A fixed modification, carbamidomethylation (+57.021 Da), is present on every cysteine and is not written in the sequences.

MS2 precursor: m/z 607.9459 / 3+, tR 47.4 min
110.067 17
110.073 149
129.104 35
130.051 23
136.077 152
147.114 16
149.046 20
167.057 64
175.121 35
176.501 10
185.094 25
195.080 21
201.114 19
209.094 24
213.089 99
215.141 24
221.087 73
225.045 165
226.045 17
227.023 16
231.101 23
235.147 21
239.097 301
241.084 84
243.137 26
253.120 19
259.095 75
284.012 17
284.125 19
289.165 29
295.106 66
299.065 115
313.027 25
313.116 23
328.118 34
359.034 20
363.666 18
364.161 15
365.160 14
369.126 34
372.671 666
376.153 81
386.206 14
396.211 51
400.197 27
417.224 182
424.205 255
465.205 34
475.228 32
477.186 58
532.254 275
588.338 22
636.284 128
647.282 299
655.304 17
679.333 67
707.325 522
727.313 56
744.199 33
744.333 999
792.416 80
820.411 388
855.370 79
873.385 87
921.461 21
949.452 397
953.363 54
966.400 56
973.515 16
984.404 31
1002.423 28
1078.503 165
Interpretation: [Acetyl]-LMHPDALEEPDDQNR (prob. 99%)
PTMs: acetylation on the N-terminus | Formula: C75H116N22O29S | Calculated monoisotopic mass: 1820.7999 Da | Bonds covered: 11 of 14 | Protein match: Low affinity immunoglobulin gamma Fc region receptor II-b (FCGR2B, P31994) | Observed mass: 1820.816 Da
Fragment annotation:
110.073  imm(H)
175.121  y1
185.094  int. PD-CO
213.089  int. PD
215.141  int. LE-CO
231.101  int. EE-CO
241.084  int. EE-H2O
243.137  int. LE
259.095  int. EE
284.125  int. PDA
289.165  y2
328.118  int. PDD
363.666  y6-H2O^2
364.161  y6-NH3^2
372.671  y6^2
396.211  a3
400.197  y3-NH3
417.224  y3
424.205  b3
475.228  b8^2
532.254  y4
636.284  b5
647.282  y5
655.304  int. PDALEE
679.333  a6
707.325  b6
727.313  y6-NH3
744.333  y6
792.416  a7
820.411  b7
855.370  y7-H2O
873.385  y7
921.461  a8
949.452  b8
984.404  y8-H2O
1002.423  y8
1078.503  b9

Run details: Sample species: Homo sapiens. Fragmentation = HCD.